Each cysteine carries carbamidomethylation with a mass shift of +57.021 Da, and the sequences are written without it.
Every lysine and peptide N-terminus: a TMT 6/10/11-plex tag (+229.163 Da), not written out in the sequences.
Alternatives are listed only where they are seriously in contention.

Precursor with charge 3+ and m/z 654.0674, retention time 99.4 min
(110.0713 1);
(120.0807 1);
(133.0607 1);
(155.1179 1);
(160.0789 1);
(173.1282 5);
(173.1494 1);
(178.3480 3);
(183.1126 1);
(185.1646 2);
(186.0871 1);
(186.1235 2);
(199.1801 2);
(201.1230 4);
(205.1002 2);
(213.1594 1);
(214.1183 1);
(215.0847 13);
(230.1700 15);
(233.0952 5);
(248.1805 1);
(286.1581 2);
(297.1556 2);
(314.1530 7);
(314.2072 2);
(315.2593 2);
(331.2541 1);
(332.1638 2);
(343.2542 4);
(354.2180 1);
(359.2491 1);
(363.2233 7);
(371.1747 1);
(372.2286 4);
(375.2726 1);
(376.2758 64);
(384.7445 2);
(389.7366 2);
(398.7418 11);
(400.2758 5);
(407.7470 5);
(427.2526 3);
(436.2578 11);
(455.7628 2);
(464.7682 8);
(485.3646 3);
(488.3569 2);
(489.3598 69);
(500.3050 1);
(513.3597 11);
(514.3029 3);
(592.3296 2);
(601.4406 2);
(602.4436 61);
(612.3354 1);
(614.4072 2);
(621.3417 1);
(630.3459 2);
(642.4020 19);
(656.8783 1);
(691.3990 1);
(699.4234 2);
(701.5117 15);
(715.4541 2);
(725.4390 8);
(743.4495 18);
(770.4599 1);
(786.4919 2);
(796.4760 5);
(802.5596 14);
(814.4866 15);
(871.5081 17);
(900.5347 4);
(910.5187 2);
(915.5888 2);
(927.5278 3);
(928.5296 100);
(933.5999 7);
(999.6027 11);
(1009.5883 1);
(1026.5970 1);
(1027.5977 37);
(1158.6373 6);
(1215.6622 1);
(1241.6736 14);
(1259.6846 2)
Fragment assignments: 376.2758 y1, 489.3598 y2, 602.4436 y3, 701.5117 y4, 802.5596 y5, 933.5999 y6, 343.2542 b1, 400.2758 b2, 513.3597 b3, 642.4020 b4, 743.4495 b5, 814.4866 b6, 871.5081 b7, 928.5296 b8, 1027.5977 b9, 1158.6373 b10, 1259.6846 b11, 359.2491 y1-NH3, 915.5888 y6-H2O, 725.4390 b5-H2O, 796.4760 b6-H2O, 910.5187 b8-H2O, 1009.5883 b9-H2O, 1241.6736 b11-H2O, 315.2593 a1, 485.3646 a3, 614.4072 a4, 715.4541 a5, 786.4919 a6, 900.5347 a8, 999.6027 a9, 173.1282 TV-CO internal, 183.1126 TV-H2O internal, 185.1646 VL-CO internal, 186.0871 AGG internal, 201.1230 TV internal, 205.1002 MT-CO internal, 213.1594 VL internal, 214.1183 GGV internal, 215.0847 MT-H2O internal, 233.0952 MT internal, 314.1530 VMT-H2O internal, 314.2072 TVL internal, 332.1638 VMT internal, 230.1700 whole tag
First choice: LGIETAGGVMTVLIK
Reliability: medium
Also possible: LGLETAGGVMTVLIK - very low
Neutral mass: 1959.180 Da

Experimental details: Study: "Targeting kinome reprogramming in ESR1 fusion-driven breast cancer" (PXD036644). Species in the dataset: Homo sapiens and Mus musculus. Recorded for this sample: material: patient-derived xenograft tumor; clinical group: ER-positive breast cancer; fraction: 05. For digestion, trypsin was used. How were the spectra acquired? On LTQ Orbitrap, using HCD.